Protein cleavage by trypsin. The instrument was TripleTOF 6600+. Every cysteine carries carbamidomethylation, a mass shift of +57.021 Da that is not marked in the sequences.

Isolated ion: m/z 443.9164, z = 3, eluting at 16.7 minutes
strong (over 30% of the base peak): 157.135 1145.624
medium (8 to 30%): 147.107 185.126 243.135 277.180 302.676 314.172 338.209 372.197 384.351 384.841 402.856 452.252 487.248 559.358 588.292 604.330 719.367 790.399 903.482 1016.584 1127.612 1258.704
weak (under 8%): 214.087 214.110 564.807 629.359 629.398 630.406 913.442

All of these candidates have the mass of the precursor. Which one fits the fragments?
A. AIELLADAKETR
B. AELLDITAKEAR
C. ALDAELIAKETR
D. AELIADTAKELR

AIELLADAKETR (A). b and y ions matched to peaks: 11 for A, 5 for B, 5 for C and 5 for D.

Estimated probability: 0.99
Explained peaks: 604.330: y5, 302.676: y5(2+), 719.367: y6, 790.399: y7, 903.482: y8, 452.252: y8(2+), 1016.584: y9, 1145.624: y10, 1258.704: y11, 185.126: b2, 314.172: b3, 1127.612: y10-18, 564.807: y10-17(2+), 157.135: a2, 243.135: internal-IE